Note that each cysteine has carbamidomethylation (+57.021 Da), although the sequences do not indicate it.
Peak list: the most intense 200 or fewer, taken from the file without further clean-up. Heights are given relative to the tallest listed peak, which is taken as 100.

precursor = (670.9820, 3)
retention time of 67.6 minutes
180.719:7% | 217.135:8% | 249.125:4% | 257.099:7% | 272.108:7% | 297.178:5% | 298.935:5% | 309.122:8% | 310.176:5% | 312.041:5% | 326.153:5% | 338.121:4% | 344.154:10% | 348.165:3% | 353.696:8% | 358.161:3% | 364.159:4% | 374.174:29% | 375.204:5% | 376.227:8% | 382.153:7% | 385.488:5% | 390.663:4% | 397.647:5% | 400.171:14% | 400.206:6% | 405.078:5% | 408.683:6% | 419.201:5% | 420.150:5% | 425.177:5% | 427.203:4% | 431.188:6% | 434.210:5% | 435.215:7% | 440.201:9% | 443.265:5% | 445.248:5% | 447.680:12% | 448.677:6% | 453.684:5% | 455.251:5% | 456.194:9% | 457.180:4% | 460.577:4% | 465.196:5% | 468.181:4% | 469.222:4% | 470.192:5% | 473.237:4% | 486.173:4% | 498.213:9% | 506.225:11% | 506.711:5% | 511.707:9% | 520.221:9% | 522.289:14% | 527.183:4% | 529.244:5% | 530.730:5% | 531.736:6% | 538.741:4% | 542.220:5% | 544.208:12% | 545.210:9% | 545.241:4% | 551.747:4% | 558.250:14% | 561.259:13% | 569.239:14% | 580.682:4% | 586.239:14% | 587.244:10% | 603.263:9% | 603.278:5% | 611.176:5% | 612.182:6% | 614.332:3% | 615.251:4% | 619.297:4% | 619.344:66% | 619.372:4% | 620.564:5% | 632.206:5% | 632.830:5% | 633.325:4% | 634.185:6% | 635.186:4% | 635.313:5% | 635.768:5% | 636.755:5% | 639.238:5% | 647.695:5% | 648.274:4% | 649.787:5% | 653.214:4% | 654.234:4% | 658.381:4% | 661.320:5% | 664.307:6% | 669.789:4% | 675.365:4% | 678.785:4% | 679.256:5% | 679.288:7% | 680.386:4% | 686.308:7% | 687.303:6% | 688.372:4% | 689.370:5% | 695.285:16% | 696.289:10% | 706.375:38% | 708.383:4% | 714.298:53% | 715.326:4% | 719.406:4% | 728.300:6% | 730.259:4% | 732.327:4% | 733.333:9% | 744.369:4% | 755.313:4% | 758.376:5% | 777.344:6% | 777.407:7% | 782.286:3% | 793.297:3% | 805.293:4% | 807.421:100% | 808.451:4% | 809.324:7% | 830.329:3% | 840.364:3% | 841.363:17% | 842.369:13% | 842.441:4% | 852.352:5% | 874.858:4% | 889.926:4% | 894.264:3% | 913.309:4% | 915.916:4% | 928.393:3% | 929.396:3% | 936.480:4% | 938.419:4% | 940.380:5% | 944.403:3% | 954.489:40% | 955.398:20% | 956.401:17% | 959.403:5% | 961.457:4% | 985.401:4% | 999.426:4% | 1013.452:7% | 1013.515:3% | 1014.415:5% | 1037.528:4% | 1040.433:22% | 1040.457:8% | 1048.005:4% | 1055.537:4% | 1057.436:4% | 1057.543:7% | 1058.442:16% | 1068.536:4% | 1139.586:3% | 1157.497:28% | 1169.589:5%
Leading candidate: FDHWQQNTFTSPFEVK - confident
PTMs: none
Monoisotopic mass: 2009.9272 Da
Matched intensity: 32%
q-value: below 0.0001
Protein match: Complement component c3b, tandem duplicate 2 (LOC116065646, A0A8C9XMR8)
Neutral mass: 2009.924 Da
Order not fixed by the main ion series: F1-W4, F13-K16
Assigned peaks: 310.176 y5²⁺ | 344.154 int. QNT | 353.696 y6²⁺ | 382.153 b3-H2O | 470.192 b7-NH3²⁺ | 473.237 int. PFEV | 520.221 b8-H2O²⁺ | 522.289 y4 | 586.239 b4 | 587.244 b4 iso1 | 619.344 y5 | 688.372 y6-H2O | 706.375 y6 | 714.298 b5 | 807.421 y7 | 874.858 b14-NH3²⁺ | 936.480 y8-H2O | 954.489 y8 | 1037.528 y9-H2O | 1040.433 b8-NH3 | 1055.537 y9 | 1057.436 b8 | 1169.589 y10

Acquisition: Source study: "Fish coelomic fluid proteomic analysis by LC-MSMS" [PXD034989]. The protein sample was treated with trypsin for digestion. Spectra from timsTOF Pro.